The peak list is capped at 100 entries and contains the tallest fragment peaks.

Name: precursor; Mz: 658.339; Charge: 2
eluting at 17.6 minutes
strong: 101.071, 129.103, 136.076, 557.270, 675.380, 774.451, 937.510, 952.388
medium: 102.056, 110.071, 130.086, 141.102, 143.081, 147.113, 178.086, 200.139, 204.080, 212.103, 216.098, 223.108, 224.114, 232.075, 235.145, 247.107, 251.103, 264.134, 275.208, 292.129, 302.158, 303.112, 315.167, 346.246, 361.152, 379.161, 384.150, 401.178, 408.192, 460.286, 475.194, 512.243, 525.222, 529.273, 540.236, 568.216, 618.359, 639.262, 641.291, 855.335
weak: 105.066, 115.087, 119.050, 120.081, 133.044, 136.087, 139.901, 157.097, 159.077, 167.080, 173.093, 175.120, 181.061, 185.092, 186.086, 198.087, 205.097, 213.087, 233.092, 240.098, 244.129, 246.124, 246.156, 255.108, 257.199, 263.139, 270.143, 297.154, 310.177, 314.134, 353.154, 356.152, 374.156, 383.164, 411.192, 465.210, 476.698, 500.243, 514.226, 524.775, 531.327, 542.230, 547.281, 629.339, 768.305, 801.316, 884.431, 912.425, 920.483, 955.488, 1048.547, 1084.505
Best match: YSQYVGSANAKK (confidence 99%)
Mods: none | Chemical formula: C58H90N16O19 | Monoisotopic mass: 1314.6568 Da | Explained intensity: 62% | Observed mass: 1314.663 Da
Annotation: 147.113 = y_1; 275.208 = y_2; 346.246 = y_3; 460.286 = y_4; 531.327 = y_5; 618.359 = y_6; 675.380 = y_7; 774.451 = y_8; 937.510 = y_9; 251.103 = b_2; 379.161 = b_3; 542.230 = b_4; 641.291 = b_5; 129.103 = y_1-18; 130.086 = y_1-17; 257.199 = y_2-18; 920.483 = y_9-17; 1048.547 = y_10-17; 524.775 = y_10-17(2+); 233.092 = b_2-18; 361.152 = b_3-18; 223.108 = a_2; 514.226 = a_4; 157.097 = internal VG; 159.077 = internal SA; 186.086 = internal AN; 198.087 = internal SQ-18; 200.139 = internal AK; 216.098 = internal SQ; 235.145 = internal YV-28; 244.129 = internal VGS; 263.139 = internal YV; 264.134 = internal QY-28; 292.129 = internal QY; 315.167 = internal VGSA; 101.071 = imm Q; 136.076 = imm Y

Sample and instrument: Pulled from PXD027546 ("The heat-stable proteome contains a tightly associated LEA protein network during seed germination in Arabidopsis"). The sample is from Arabidopsis thaliana. Experimental condition: strain: Col-0; genotype: wild type; extract: heat-stable protein fraction. The proteins were cleaved with trypsin. The measurements used Q Exactive HF as the mass spectrometer and HCD for fragmentation.